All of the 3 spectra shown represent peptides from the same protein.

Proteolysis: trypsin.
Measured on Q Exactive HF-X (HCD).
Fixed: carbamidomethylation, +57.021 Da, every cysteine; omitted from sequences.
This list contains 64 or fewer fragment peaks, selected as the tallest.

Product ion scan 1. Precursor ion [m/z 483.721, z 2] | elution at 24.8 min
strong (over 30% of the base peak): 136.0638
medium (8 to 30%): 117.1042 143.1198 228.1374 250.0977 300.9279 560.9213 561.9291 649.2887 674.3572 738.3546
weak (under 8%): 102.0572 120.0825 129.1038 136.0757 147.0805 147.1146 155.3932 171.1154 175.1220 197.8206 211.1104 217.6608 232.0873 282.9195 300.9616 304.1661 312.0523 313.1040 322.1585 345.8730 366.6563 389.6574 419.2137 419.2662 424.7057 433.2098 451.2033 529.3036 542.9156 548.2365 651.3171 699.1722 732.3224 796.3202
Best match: GLM(ox)TDEER
Certainty: 0.99
Explained peaks: imm E (102.0572), a2 (143.1198), b2 (171.1154), y1 (175.1220), y2 (304.1661), y6-H2O(2+) (389.6574), y3 (433.2098), y4 (548.2365), y5 (649.2887), y6-CH4SO (732.3224), y6 (796.3202)

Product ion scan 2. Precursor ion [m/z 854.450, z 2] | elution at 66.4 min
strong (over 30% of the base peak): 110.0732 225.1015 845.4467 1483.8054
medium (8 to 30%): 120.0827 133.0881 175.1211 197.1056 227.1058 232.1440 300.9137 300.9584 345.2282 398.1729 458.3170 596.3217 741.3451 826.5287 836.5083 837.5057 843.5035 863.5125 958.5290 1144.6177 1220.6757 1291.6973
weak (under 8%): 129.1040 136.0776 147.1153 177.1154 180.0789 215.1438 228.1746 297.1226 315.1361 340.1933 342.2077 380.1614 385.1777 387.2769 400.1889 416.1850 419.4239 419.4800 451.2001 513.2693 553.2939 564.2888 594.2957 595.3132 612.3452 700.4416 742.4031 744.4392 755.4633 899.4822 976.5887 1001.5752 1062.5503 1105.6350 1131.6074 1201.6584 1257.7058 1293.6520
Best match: HSPEIWDVLEDVIR
Certainty: 0.99
Explained peaks: imm H (110.0732), y1 (175.1211), a2 (197.1056), b2 (225.1015), internal-PE (227.1058), internal-PEI (340.1933), internal-VLE (342.2077), y3 (387.2769), b4 (451.2001), b5 (564.2888), y12(2+) (742.4031), y6 (744.4392), y7 (843.5035), precursor-H2O(2+) (845.4467), y8 (958.5290), y9 (1144.6177), y10 (1257.7058), y12 (1483.8054)

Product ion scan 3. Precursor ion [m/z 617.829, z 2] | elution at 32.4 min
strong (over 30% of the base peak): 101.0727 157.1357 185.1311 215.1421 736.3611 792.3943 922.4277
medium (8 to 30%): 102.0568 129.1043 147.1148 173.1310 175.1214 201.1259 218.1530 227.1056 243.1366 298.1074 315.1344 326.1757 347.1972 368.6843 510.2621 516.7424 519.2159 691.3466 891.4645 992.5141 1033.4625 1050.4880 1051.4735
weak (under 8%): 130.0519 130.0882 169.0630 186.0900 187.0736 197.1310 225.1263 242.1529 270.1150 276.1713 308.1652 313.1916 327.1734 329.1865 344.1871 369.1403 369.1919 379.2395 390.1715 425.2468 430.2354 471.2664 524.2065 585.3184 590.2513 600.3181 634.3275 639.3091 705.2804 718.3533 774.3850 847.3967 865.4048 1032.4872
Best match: EITVTGTQETR
Certainty: 0.99
Explained peaks: imm Q (101.0727), a1 (102.0568), y1 (175.1214), a2 (215.1421), b2-H2O (225.1263), b2 (243.1366), y2 (276.1713), b3-H2O (326.1757), b3 (344.1871), b4-H2O (425.2468), y5 (634.3275), y6 (691.3466), y7-H2O (774.3850), y7 (792.3943), y8 (891.4645), y9 (992.5141)
Looks chimeric with: ALQGEPEYEAK (2+), giving y1 (147.1148), b2 (185.1311), y2 (218.1530), b3 (313.1916), y3 (347.1972), y4 (510.2621), y5 (639.3091), y6 (736.3611), y7 (865.4048), y8 (922.4277), y9 (1050.4880)

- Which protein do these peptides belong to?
  DNA-directed RNA polymerase subunit beta' (rpoC, P77839, Brochothrix thermosphacta).

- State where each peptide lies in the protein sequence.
  HSPEIWDVLEDVIR (393-406), GLMTDEER (690-697), EITVTGTQETR (990-1000).

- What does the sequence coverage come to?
  Coverage: 33 of 1053 residues, 3%.